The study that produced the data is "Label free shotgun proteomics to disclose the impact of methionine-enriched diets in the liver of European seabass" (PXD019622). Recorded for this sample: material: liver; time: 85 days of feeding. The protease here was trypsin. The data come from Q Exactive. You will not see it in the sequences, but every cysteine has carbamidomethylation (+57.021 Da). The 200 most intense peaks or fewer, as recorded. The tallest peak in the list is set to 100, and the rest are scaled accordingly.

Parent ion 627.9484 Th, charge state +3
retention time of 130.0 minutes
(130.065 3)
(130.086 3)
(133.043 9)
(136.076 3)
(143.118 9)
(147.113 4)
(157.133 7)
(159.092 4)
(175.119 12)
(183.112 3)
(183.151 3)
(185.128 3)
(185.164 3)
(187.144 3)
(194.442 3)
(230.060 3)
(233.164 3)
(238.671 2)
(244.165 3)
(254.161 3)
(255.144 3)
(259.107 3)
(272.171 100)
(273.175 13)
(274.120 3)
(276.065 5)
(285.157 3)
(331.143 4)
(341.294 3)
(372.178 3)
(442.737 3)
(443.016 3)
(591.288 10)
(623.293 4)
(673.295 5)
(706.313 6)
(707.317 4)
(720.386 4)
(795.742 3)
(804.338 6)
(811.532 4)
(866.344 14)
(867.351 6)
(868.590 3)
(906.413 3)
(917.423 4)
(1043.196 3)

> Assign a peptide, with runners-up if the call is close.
{"AVGDCLGMLVCDGFDPR": "99%"}

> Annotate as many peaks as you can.
272.171 [y(2)] | 866.344 [y(7)] | 273.175 [y(2) 13C] | 175.119 [y(1)] | 591.288 [y(5)] | 133.043 [imm C(cam)] | 143.118 [a(2)] | 706.313 [y(6)] | 804.338 [b(8)] | 867.351 [y(7) 13C] | 673.295 [b(7)] | 276.065 [internal DC] | 331.143 [internal CLG] | 917.423 [b(9)] | 707.317 [y(6) 13C] | 254.161 [y(2)-H2O] | 255.144 [y(2)-NH3] | 274.120 [internal CL]

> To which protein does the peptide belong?
Protein scribble homolog (A0A8C4F9Y3), residues 1163 to 1179 (shared; other genes: 10).

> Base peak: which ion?
m/z 272.171 is y(2): the last 2 residues (PR), charge 1+.

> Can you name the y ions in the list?
y1, y2, y5, y6 and y7.